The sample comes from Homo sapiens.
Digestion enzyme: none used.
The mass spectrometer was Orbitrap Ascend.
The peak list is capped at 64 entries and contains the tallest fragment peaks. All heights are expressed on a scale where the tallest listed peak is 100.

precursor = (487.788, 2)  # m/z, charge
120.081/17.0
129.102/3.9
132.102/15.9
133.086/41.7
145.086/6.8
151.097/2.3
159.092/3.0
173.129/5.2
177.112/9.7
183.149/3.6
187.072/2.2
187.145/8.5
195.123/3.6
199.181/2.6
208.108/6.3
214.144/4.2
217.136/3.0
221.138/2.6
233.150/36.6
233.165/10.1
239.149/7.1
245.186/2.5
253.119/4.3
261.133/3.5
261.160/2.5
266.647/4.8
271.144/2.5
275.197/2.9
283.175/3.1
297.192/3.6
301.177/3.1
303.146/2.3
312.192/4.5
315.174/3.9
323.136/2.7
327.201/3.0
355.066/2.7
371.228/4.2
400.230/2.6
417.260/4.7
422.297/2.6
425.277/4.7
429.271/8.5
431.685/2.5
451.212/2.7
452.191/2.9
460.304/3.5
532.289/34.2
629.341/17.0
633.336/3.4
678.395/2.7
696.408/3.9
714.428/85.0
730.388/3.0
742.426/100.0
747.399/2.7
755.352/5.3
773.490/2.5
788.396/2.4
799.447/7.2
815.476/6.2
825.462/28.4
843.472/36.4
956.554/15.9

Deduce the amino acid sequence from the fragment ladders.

The precursor appears at m/z 487.788 with charge 2+; its neutral mass is 973.561 Da.

b ladder (N-terminus first), start = proton (1.007):
b2 261.160: +260.153 = a gap consistent with F + L/I
b3 417.260: +156.100 = R
b4 532.289: +115.029 = D
b5 629.341: +97.052 = P
b6 742.426: +113.085 = L/I
b7 843.472: +101.046 = T
Whole peptide (MH+, less water) minus the last b ion: 113.09 = L/I

Sequence with mass gaps: (260.153 Da)RDPLTL. Each L may be isoleucine.

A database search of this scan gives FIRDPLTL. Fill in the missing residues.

FI weighs 260.152, for the gap of 260.153.
Its calculated mass is 973.560 Da, and the precursor gives 973.561.

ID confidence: almost certain
Peak identities:
132.102 y1
233.150 y2
261.160 b2
417.260 b3
532.289 b4
266.647 b4++
629.341 b5
315.174 b5++
742.426 b6
843.472 b7
425.277 y4-H2O
696.408 y6-H2O
400.230 b3-NH3
825.462 b7-H2O
233.165 a2
714.428 a6
815.476 a7
312.192 internal PLT
120.081 immonium F